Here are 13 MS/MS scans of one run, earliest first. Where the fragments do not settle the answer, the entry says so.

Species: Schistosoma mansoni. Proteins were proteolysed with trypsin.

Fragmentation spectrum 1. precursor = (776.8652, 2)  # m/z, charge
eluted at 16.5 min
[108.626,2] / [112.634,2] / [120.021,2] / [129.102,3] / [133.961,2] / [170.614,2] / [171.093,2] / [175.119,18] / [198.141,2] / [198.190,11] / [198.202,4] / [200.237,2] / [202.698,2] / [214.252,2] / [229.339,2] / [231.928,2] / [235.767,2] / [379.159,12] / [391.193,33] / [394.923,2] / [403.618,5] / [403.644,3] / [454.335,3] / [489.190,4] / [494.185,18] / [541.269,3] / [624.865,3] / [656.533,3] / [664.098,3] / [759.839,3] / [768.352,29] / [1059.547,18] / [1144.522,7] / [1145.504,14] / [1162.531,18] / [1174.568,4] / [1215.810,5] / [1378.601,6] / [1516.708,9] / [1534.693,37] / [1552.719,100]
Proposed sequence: QLDDAEKKPDSER + a sodium ion in place of a proton (+21.982 Da) (site open) (prob. 40%)
What each peak is: y1 = 175.119, y3 = 391.193, y9 = 1059.547, y10 = 1174.568, b3 = 379.159, b4 = 494.185, b10 = 1162.531, b12 = 1378.601, y4-NH3 = 489.190, b10-H2O = 1144.522, b10-NH3 = 1145.504, parent-NH3 2+ = 768.352, parent = 1552.719

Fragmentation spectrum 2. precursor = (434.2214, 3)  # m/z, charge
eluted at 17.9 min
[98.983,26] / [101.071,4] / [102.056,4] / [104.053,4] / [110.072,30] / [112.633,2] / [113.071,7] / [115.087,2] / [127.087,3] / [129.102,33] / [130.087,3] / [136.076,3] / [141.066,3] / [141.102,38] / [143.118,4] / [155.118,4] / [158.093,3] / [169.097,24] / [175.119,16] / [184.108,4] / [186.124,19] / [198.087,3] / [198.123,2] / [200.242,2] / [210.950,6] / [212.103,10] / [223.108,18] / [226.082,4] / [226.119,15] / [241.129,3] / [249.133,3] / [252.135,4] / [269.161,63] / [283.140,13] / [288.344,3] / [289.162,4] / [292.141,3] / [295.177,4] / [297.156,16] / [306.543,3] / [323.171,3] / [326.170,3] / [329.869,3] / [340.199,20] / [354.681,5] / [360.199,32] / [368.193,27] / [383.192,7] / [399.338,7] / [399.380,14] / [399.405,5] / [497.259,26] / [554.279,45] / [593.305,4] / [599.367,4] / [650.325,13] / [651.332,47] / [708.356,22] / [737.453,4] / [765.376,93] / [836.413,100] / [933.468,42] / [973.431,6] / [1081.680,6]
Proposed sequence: GVS[Dehydrated]AAPAGGPGHANR (prob. 85%)
Elemental formula: C54H85N21O17
Calculated monoisotopic mass: 1299.6432 Da
Precursor mass error: -0.7 ppm
What each peak is: y1 = 175.119, y2 = 289.162, y3 = 360.199, y4 = 497.259, y4 2+ = 249.133, y5 = 554.279, y6 = 651.332, y6 2+ = 326.170, y7 = 708.356, y7 2+ = 354.681, y8 = 765.376, y8 2+ = 383.192, y9 = 836.413, y10 = 933.468, b3 = 226.119, b4 = 297.156, b5 = 368.193, b8 = 593.305, b9 = 650.325, y1-NH3 = 158.093, a2 = 129.102, a3 = 198.123, a4 = 269.161, a5 = 340.199, S[Dehydrated]A-CO internal = 113.071, S[Dehydrated]A internal = 141.066, VS[Dehydrated]-CO internal = 141.102, VS[Dehydrated] internal = 169.097, S[Dehydrated]AA internal = 212.103, PAGG internal = 283.140, PGH internal = 292.141, imm(H) = 110.072

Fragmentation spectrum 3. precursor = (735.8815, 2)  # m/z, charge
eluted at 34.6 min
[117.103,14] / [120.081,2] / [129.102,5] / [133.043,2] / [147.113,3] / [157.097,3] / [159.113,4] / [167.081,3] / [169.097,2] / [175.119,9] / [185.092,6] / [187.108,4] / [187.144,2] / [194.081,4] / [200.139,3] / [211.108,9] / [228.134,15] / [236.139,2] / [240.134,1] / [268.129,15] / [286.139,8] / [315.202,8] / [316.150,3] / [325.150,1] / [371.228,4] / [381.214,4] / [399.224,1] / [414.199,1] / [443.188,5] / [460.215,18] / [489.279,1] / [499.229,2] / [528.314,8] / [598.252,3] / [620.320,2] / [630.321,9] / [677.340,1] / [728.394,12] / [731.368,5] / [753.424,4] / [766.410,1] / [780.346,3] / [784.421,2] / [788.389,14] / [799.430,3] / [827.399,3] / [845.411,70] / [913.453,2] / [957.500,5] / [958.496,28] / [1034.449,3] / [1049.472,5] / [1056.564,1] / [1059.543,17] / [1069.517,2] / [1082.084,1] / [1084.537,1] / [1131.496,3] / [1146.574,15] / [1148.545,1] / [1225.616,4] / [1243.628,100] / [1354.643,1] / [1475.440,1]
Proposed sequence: VQPSTIGGTGLP[Oxidation]GDR (prob. 70%)
What each peak is: y1 = 175.119, y4 = 460.215, y6 = 630.321, y7 = 731.368, y8 = 788.389, y9 = 845.411, y10 = 958.496, y11 = 1059.543, y12 = 1146.574, y13 = 1243.628, b2 = 228.134, y4-NH3 = 443.188, y9-H2O = 827.399, y13-H2O = 1225.616, y14-H2O 2+ = 677.340, b2-NH3 = 211.108, a2 = 200.139, PS-CO internal = 157.097, PS-H2O internal = 167.081, PS internal = 185.092, PST-H2O internal = 268.129, PST internal = 286.139, PSTI internal = 399.224, QPST internal = 414.199

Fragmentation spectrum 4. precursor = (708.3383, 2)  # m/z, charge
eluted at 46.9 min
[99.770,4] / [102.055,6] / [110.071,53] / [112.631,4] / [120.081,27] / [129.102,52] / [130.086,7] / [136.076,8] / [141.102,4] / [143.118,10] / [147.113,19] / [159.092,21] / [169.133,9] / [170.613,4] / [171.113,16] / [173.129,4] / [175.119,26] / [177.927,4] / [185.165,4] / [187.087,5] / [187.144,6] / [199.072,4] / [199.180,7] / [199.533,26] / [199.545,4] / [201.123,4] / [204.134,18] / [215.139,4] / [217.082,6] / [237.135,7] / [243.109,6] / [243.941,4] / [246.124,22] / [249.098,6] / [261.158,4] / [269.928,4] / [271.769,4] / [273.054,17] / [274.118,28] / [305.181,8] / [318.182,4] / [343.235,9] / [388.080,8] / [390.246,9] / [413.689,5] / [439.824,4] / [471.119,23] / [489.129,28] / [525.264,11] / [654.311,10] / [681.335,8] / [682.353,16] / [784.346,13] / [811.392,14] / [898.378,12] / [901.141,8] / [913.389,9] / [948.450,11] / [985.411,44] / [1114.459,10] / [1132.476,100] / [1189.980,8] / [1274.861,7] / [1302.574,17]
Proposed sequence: IGIFSEDEPTTGK with a sodium ion in place of a proton (+21.982 Da); the site is not settled (prob. 90%)
What each peak is: y1 = 147.113, y2 = 204.134, y3 = 305.181, y6 = 654.311, y8 = 898.378, y9 = 985.411, y10 = 1132.476, y12 = 1302.574, b2 = 171.113, b8 = 913.389, y1-H2O = 129.102, y1-NH3 = 130.086, y10-H2O = 1114.459, a2 = 143.118, GIF internal = 318.182, imm(E) = 102.055, imm(F) = 120.081

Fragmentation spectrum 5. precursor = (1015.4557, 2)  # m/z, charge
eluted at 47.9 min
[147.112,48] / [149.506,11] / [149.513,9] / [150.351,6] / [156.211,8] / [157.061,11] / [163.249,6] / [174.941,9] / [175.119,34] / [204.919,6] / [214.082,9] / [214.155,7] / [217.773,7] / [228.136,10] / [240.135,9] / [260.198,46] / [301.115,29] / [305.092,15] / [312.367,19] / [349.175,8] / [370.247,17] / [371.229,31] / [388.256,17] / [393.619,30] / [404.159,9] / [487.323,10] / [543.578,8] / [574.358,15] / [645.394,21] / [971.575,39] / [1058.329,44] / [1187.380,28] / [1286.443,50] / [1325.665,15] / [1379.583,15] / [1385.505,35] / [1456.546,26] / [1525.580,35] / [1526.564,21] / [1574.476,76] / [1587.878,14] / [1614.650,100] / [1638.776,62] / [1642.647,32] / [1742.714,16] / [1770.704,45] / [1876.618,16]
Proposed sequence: SGC[Carbamidomethyl]SPSESEDEVVASVQLK + a sodium ion in place of a proton (+21.982 Da) (site open) (prob. 90%)
What each peak is: y1 = 147.112, y2 = 260.198, y3 = 388.256, y4 = 487.323, y5 = 574.358, y6 = 645.394, y12 = 1325.665, y15 = 1638.776, b3 = 305.092, b10 = 1058.329, b11 = 1187.380, b12 = 1286.443, b13 = 1385.505, b14 = 1456.546, b16 = 1642.647, b17 = 1770.704, y3-H2O = 370.247, y3-NH3 = 371.229, b15-H2O = 1525.580, a16 = 1614.650, a17 = 1742.714, VQ internal = 228.136

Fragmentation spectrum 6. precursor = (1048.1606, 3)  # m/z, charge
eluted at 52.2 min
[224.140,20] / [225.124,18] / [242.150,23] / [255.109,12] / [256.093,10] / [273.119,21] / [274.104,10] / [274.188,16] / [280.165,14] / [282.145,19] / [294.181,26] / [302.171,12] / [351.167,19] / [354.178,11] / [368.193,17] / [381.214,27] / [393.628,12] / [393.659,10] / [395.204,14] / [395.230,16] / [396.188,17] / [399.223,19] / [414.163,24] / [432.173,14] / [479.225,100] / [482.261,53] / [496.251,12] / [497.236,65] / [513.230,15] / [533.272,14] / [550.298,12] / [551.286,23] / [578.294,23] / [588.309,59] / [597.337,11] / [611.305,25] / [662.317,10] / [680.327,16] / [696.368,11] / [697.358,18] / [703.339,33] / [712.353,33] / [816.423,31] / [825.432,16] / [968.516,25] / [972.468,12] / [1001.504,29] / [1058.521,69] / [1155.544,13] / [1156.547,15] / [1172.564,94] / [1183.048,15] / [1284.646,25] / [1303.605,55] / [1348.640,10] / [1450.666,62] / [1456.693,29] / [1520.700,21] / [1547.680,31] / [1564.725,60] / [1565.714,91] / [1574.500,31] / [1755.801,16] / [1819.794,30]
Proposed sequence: QIGNTVTPTVTFTM[Oxidation]DGDKMTM[Dioxidation]LTESTFK (prob. 15%); or QIGNTVTPTVTFTM[Oxidation]DGDKM[Dioxidation]TMLTESTFK (prob. 15%)
What each peak is under the best match: y2 = 294.181, y3 = 395.230, y4 = 482.261, y5 = 611.305, y6 = 712.353, y7 = 825.432, y11 = 1348.640, y13 = 1520.700, b2 = 242.150, b2-H2O = 224.140, b2-NH3 = 225.124, b3-NH3 = 282.145, b4-H2O = 395.204, b4-NH3 = 396.188, b5-H2O = 496.251, b5-NH3 = 497.236, b7-H2O = 696.368, b7-NH3 = 697.358, GNT-H2O internal = 255.109, GNT internal = 273.119, TVT internal = 302.171, TVTP internal = 399.223

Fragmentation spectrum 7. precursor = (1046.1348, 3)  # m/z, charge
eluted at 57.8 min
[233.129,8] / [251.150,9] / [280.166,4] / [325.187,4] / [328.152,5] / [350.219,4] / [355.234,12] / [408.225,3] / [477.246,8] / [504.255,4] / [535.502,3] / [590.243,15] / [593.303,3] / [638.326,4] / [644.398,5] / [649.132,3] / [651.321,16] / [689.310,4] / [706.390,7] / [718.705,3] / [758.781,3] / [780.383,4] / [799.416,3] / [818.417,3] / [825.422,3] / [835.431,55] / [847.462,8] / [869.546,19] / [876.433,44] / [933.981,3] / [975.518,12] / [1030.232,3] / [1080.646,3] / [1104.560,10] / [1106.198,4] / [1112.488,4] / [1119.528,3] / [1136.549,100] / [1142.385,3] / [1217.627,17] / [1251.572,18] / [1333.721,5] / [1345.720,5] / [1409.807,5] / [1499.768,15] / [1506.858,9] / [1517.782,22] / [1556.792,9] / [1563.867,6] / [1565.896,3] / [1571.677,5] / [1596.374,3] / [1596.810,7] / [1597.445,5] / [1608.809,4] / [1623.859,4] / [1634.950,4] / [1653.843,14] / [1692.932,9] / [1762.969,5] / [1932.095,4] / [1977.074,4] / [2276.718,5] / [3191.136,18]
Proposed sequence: STDSEQVHDIQC[Carbamidomethyl]GLWQDPYPQFSNQR isolated at M+1 (prob. 55%); or STDSEQVHDIQ[Deamidated]C[Carbamidomethyl]GLWQDPYPQFSNQR (prob. 5%)
What each peak is under the best match: y4 = 504.255, y5 = 651.321, y7 = 876.433, y9 = 1136.549, y10 = 1251.572, b10 = 1112.488, y9-NH3 = 1119.528

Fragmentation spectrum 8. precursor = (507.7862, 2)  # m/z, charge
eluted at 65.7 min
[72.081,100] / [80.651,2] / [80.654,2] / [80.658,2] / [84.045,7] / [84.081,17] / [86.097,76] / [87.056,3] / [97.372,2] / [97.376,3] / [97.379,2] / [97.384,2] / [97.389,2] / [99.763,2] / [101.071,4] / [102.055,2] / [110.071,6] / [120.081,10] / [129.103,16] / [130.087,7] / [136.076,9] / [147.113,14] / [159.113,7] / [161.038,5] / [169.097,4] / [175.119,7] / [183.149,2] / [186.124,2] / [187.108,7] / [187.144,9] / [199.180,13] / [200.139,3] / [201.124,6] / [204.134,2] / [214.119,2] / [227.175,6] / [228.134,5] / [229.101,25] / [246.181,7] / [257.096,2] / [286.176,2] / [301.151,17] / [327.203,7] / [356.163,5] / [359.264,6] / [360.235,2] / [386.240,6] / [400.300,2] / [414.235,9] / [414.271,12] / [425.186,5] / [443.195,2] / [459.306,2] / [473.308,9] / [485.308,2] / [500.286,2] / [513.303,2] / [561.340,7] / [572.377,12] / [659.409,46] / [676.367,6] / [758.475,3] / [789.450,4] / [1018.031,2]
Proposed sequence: C[Pyro-carbamidomethyl]IVSVNIVK (prob. 75%)
What each peak is: y1 = 147.113, y2 = 246.181, y3 = 359.264, y4 = 473.308, y5 = 572.377, y6 = 659.409, y7 = 758.475, b2 = 257.096, b3 = 356.163, b4 = 443.195, y1-H2O = 129.103, y1-NH3 = 130.087, b4-H2O = 425.186, a2 = 229.101, VS-CO internal = 159.113, VS-H2O internal = 169.097, VN-CO internal = 186.124, VS internal = 187.108, NI-CO internal = 200.139, VN internal = 214.119, NI internal = 228.134, VSV internal = 286.176, SVN internal = 301.151, VNI internal = 327.203, SVNI internal = 414.235, imm(V) = 72.081, imm(K-NH3) = 84.081, imm(L/I) = 86.097, imm(N) = 87.056

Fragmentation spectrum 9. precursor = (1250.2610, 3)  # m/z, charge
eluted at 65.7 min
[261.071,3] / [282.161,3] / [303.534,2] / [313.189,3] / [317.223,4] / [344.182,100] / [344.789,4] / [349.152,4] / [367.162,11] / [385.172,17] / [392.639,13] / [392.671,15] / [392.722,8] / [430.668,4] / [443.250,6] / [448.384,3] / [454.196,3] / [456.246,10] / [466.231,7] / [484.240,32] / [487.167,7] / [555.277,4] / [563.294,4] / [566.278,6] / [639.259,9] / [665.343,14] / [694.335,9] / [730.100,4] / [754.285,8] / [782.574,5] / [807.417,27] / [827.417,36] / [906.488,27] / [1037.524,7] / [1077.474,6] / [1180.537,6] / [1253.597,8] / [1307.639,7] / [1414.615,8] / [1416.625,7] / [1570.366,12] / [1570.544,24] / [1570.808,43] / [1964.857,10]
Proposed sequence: [Carbamidomethyl]-IAPSHMLVMTDEGFQIAGAAEGGGHSAASAPGTEVPVE (prob. 25%); or IAPSH[Carbamidomethyl]MLVMTDEGFQIAGAAEGGGHSAASAPGTEVPVE (prob. 10%)
What each peak is under the best match: y3 = 344.182, y4 = 443.250, y8 = 827.417, b5 = 563.294, b6 = 694.335, b7 = 807.417, b8 = 906.488, b9 = 1037.524, b11 = 1253.597, QIA internal = 313.189, PGTE internal = 385.172, PGTEV internal = 484.240, PSHML internal = 566.278, PSHMLV internal = 665.343

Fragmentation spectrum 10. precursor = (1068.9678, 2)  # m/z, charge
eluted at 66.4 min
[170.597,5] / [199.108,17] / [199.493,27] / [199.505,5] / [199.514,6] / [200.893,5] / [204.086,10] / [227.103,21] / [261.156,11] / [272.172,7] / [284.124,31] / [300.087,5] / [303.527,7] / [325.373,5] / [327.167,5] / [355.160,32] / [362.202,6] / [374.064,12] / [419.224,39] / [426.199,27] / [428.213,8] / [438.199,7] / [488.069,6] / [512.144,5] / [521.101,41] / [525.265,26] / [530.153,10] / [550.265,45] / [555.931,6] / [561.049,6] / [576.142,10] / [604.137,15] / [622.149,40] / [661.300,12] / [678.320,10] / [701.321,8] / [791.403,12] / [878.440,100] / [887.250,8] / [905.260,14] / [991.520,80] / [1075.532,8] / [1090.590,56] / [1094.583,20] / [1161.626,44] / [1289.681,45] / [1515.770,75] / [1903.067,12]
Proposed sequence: C[Pyro-carbamidomethyl]DDM[Oxidation]TPEGAAVISLQMGTNK (prob. 70%)
What each peak is: y2 = 261.156, y3 = 362.202, y4 = 419.224, y5 = 550.265, y6 = 678.320, y7 = 791.403, y8 = 878.440, y9 = 991.520, y10 = 1090.590, y11 = 1161.626, y13 = 1289.681, y15 = 1515.770, b3 = 374.064, b4 = 521.101, b5 = 622.149, b8 = 905.260, y6-NH3 = 661.300, b5-H2O = 604.137, b8-H2O = 887.250, TP internal = 199.108, PE internal = 227.103, PEG internal = 284.124, PEGA internal = 355.160, PEGAA internal = 426.199, PEGAAV internal = 525.265

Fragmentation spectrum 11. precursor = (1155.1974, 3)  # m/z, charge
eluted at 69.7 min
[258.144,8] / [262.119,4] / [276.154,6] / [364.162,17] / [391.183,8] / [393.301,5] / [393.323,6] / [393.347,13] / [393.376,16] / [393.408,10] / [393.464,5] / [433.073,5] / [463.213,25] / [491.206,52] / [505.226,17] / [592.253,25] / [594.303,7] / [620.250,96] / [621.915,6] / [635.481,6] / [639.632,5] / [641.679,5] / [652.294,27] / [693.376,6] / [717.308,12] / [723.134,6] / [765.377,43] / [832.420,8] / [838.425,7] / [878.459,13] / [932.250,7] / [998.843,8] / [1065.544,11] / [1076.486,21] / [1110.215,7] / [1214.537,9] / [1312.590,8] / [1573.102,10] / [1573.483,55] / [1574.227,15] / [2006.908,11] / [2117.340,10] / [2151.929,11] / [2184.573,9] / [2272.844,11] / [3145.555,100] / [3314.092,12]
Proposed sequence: C[Pyro-carbamidomethyl]IPHEPPVYHVGSPIC[Carbamidomethyl]GGSDQEWIIFNDEK (prob. 35%)
What each peak is: y2 = 276.154, y3 = 391.183, y4 = 505.226, y5 = 652.294, y6 = 765.377, y7 = 878.459, b4 = 491.206, b5 = 620.250, b6 = 717.308, b9 = 1076.486, y2-H2O = 258.144, a4 = 463.213, a5 = 592.253, FN internal = 262.119, PHE internal = 364.162, PPVYH internal = 594.303, PPVYHV internal = 693.376

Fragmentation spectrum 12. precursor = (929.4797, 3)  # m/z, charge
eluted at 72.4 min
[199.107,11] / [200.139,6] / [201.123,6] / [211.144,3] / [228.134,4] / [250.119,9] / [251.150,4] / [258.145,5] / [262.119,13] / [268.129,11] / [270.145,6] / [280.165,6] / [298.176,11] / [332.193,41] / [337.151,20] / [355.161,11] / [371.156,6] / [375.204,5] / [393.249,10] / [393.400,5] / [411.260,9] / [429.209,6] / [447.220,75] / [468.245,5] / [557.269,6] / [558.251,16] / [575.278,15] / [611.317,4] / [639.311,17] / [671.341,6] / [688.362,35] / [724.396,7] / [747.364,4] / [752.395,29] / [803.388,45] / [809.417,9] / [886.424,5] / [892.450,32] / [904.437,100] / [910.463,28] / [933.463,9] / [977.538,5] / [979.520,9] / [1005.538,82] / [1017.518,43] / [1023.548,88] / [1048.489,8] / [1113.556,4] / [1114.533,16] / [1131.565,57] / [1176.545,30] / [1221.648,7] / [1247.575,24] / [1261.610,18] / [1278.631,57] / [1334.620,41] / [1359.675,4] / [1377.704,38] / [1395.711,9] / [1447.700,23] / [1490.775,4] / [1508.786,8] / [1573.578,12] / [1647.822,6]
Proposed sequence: ADTTIHLGTLPTSSLFNLTDLQN[Deamidated]GQK (prob. 99%)
Elemental formula: C121H196N32O43
Calculated monoisotopic mass: 2785.4134 Da
Precursor mass error: +1.4 ppm
From protein: LLGL domain-containing protein (A0A5K4FD99)
Taxon: Schistosoma mansoni
What each peak is: y3 = 332.193, y4 = 447.220, y5 = 575.278, y6 = 688.362, y7 = 803.388, y8 = 904.437, y9 = 1017.518, y10 = 1131.565, y11 = 1278.631, b6 = 639.311, b7 = 752.395, b8 = 809.417, b9 = 910.463, b10 = 1023.548, b12 = 1221.648, b14 = 1395.711, b15 = 1508.786, y2-NH3 = 258.145, y4-H2O = 429.209, y5-NH3 = 558.251, y6-NH3 = 671.341, y8-H2O = 886.424, y10-H2O = 1113.556, y10-NH3 = 1114.533, y11-NH3 = 1261.610, b4-H2O = 371.156, b9-H2O = 892.450, b10-H2O = 1005.538, b14-H2O = 1377.704, b15-H2O = 1490.775, a6 = 611.317, a7 = 724.396, PT internal = 199.107, NL-CO internal = 200.139, SL internal = 201.123, LP internal = 211.144, NL internal = 228.134, IH internal = 251.150, FN internal = 262.119, LFN internal = 375.204

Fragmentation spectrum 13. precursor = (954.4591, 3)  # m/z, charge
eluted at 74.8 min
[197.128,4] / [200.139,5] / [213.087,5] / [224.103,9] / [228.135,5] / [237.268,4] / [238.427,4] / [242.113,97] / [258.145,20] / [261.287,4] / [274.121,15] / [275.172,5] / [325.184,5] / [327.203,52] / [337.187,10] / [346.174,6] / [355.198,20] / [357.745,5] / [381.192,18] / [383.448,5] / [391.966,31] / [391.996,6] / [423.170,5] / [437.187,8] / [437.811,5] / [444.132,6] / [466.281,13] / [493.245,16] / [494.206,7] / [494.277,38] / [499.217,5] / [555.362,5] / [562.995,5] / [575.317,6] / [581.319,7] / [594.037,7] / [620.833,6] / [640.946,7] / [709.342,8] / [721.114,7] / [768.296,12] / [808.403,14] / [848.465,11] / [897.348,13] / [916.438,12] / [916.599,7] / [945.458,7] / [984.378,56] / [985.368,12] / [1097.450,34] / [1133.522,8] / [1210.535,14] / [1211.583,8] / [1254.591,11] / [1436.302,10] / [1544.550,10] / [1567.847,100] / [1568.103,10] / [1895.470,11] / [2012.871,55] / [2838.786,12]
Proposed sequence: SPGLPPWIPKFDADELLSEC[Carbamidomethyl]DSMQK isolated at M+1 (prob. 90%)
Elemental formula: C127H194N30O41S2
Calculated monoisotopic mass: 2859.3459 Da
From protein: Leukotriene A4 hydrolase (M01 family) (G4M023)
Taxon: Schistosoma mansoni
What each peak is: y2 = 275.172, y4 = 493.245, y6 = 768.296, y7 = 897.348, y8 = 984.378, y9 = 1097.450, y10 = 1210.535, y17 = 2012.871, b3 = 242.113, b4 = 355.198, b8 = 848.465, y2-NH3 = 258.145, b3-H2O = 224.103, b4-H2O = 337.187, a4 = 327.203, PPW internal = 381.192, LPPW internal = 494.277